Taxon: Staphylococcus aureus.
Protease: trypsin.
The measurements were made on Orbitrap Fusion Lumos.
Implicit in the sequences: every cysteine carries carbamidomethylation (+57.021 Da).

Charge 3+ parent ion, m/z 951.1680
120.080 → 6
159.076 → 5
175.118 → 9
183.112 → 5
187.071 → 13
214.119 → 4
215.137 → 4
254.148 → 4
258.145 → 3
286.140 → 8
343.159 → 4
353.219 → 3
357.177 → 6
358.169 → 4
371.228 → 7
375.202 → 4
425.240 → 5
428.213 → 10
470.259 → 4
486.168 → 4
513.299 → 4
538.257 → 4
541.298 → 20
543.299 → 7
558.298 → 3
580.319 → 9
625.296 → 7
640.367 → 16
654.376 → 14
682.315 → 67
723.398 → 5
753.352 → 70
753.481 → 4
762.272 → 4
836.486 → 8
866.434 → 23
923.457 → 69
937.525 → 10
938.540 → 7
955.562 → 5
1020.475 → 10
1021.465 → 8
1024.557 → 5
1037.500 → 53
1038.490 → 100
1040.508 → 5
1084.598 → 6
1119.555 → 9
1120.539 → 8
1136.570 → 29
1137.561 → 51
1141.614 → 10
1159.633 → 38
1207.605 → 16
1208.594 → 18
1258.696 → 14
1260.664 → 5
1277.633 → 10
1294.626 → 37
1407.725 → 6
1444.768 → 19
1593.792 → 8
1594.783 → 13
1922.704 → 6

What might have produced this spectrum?
LN(+0.98)GLAALVTTFGVGELSAVNGIAGSYAER
Probability: 0.95

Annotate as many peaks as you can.
mz,ion
753.352,y7
923.457,y9
682.315,y6
1037.500,y10
1159.633,b12
1294.626,y13
1136.570,y11
866.434,y8
541.298,b6
1444.768,b15
1207.605,y12
654.376,b7
1258.696,b13
187.071,int. GE
1594.783,y16 M+1
937.525,b10-H2O
1020.475,y10-NH3
1141.614,b12-H2O
175.118,y1
1119.555,y11-NH3
286.140,b3
1593.792,y16
836.486,b9-H2O
625.296,y5
371.228,int. LSAV
357.177,int. N(+0.98)GLA
1407.725,y14
1084.598,b11-H2O
120.080,immonium F
159.076,int. SA
513.299,a6
538.257,y4
375.202,y3
343.159,int. GVGE
358.169,y3-NH3
214.119,int. VN
470.259,b5
258.145,a3

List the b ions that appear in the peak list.
b3, b5, b6, b7, b12, b13 and b15.